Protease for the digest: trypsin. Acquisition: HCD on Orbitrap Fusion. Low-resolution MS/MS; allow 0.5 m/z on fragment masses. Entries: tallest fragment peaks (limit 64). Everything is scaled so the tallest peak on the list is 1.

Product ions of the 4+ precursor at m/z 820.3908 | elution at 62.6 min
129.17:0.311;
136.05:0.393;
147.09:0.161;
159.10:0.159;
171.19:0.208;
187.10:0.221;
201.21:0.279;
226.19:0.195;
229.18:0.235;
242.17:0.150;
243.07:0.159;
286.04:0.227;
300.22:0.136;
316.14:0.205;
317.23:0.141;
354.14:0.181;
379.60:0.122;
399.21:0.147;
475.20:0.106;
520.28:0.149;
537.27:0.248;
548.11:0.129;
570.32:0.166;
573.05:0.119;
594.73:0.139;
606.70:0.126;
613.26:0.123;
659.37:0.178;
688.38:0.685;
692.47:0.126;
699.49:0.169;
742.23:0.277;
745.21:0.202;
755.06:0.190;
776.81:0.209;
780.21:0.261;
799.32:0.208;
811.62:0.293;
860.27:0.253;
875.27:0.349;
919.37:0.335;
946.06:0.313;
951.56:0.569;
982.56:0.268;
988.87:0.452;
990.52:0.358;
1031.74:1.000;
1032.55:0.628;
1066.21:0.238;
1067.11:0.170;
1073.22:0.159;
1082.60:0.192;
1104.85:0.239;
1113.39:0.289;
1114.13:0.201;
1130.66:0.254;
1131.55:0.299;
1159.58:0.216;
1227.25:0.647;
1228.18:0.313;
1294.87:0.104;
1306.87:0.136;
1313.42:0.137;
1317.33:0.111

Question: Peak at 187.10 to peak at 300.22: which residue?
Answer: Observed difference: 113.12. Matching residue: leucine or isoleucine (L/I). Residue mass: 113.08.

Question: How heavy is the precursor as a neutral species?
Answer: 3277.534 Da. Working: subtract the proton mass 1.00728 from the m/z, then multiply by 4.

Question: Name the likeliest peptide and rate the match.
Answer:
- ADLQNNGIDIYPQKEFDEDAEDRLVNEK	almost certain

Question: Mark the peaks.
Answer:
y1	147.09
y9++	537.27
y11++	659.37
y15++	919.37
y15+++	613.26
y17+++	688.38
y18++	1113.39
y19+++	780.21
y20++	1227.25
y22+++	875.27
y24+++	951.56
b2	187.10
b3	300.22
y1-H2O	129.17
a2	159.10
y17++ or y26+++	1031.74
Imm-Y	136.05

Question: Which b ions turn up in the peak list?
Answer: b2 and b3.

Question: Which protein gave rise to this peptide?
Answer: Septin-9 isoform X1 (septin9.L, A0A1L8EUK6), residues 454 to 481 (other genes whose proteins hold it: 1).

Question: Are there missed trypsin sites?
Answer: Cleavage was missed after K14 and R23, for a total of 2.